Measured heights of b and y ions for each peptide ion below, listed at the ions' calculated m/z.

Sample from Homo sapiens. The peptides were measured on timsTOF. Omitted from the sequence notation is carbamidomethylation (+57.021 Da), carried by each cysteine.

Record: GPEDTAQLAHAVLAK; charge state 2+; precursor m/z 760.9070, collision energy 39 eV
284.124: 609 <b(3)>
331.234: 1000 <y(3)>
399.151: 708 <b(4)>
430.302: 199 <y(4)>
500.199: 444 <b(5)>
501.340: 722 <y(5)>
571.236: 841 <b(6)>
638.398: 371 <y(6)>
709.436: 324 <y(7)>
812.378: 430 <b(8)>
822.520: 238 <y(8)>
883.416: 464 <b(9)>
950.578: 517 <y(9)>
1020.474: 841 <b(10)>
1021.615: 503 <y(10)>
1091.512: 556 <b(11)>
1122.663: 285 <y(11)>
1190.580: 364 <b(12)>
1237.690: 278 <y(12)>
1303.664: 331 <b(13)>
1366.733: 245 <y(13)>
1374.701: 232 <b(14)>

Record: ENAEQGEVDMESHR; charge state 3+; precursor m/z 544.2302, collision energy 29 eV
312.178: 1000 <y(2)>
387.664: 930 <y(6)++>
399.210: 743 <y(3)>
444.173: 485 <b(4)>
501.719: 427 <y(8)++>
528.253: 597 <y(4)>
530.230: 643 <y(9)++>
594.259: 608 <y(10)++>
658.780: 532 <y(11)++>
659.293: 719 <y(5)>
694.299: 801 <y(12)++>
751.320: 603 <y(13)++>
758.295: 333 <b(7)>
774.320: 532 <y(6)>
873.388: 257 <y(7)>
972.391: 339 <b(9)>
1002.431: 503 <y(8)>
1059.452: 807 <y(9)>
1187.511: 263 <y(10)>

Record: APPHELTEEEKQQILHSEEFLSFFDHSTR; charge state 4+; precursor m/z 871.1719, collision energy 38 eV
266.150: 577 <b(3)>
323.171: 731 <b(6)++>
363.199: 526 <y(3)>
381.680: 217 <y(6)++>
403.209: 503 <b(4)>
500.258: 509 <y(4)>
532.251: 480 <b(5)>
615.284: 783 <y(5)>
628.807: 474 <y(10)++>
631.307: 537 <b(11)++>
645.336: 514 <b(6)>
762.353: 269 <y(6)>
801.365: 743 <y(13)++>
815.907: 737 <b(14)++>
869.895: 646 <y(14)++>
872.449: 1000 <b(15)++>
875.426: 332 <b(8)>
909.421: 303 <y(7)>
926.437: 332 <y(15)++>
996.453: 543 <y(8)>
1047.008: 520 <y(17)++>
1049.016: 503 <b(18)++>
1109.537: 286 <y(9)>
1111.037: 240 <y(18)++>
1113.537: 463 <b(19)++>
1133.511: 309 <b(10)>
1187.072: 366 <b(20)++>
1243.614: 400 <b(21)++>
1261.606: 628 <b(11)>
1540.236: 423 <y(25)++>

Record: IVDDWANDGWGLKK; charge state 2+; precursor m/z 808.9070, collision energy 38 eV
275.208: 286 <y(2)>
328.187: 374 <b(3)>
443.214: 1000 <b(4)>
445.313: 269 <y(4)>
629.293: 561 <b(5)>
631.393: 347 <y(5)>
688.414: 218 <y(6)>
700.330: 156 <b(6)>
803.441: 497 <y(7)>
814.373: 255 <b(7)>
917.484: 289 <y(8)>
929.400: 449 <b(8)>
988.521: 218 <y(9)>
1174.600: 156 <y(10)>
1289.627: 85 <y(11)>
1404.654: 235 <y(12)>